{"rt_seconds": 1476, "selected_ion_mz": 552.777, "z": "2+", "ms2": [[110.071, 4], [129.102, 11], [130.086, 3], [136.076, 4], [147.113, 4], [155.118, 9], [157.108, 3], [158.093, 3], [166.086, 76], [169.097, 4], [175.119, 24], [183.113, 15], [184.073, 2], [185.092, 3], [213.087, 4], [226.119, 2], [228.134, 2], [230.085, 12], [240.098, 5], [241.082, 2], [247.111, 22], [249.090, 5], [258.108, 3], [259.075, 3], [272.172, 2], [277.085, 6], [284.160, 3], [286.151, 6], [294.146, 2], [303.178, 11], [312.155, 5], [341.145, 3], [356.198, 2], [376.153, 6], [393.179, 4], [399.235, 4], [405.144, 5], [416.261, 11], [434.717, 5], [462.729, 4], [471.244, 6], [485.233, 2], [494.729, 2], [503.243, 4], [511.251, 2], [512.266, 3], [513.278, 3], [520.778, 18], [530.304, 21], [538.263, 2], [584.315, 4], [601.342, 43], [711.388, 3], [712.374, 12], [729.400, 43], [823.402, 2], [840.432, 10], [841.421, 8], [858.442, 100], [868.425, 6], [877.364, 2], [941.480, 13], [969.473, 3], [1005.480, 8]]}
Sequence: VM(ox)EQANLQR (0.99)
Modified residues: oxidation on M2
Formula: C44H77N15O16S
Order not fixed by the main ion series: none
Peak identities:
  858.44 y7
  729.40 y6
  601.34 y5
  175.12 y1
  247.11 b2
  530.30 y4
  520.78 precursor-CH4SO^2+
  183.11 b2-CH4SO
  941.48 y8-CH4SO
  712.37 y6-NH3
  303.18 y2
  416.26 y3
  840.43 y7-H2O
  841.42 y7-NH3
  1005.48 y8
  277.09 internal M(ox)E
  471.24 y8-CH4SO^2+
  286.15 y2-NH3
  376.15 b3
  249.09 internal M(ox)E-CO
  405.14 internal M(ox)EQ
  312.16 b3-CH4SO
  240.10 internal EQ-H2O
  503.24 y8^2+
  584.32 y5-NH3
  399.24 y3-NH3
  259.08 internal M(ox)E-H2O
  158.09 y1-NH3
  258.11 internal EQ
  513.28 y4-NH3
  157.11 y1-H2O
  511.25 b5-CH4SO
  494.73 y8-NH3^2+
  228.13 internal NL

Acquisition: Taxon: Homo sapiens. Sample details: clinical group: histologically normal; time: adult; material: frontal cortex; extract: basic reversed-phase peptide fractionation; method: basic reversed-phase fractionation, LTQ Orbitrap Elite; fraction: 12. Spectra were acquired by HCD fragmentation.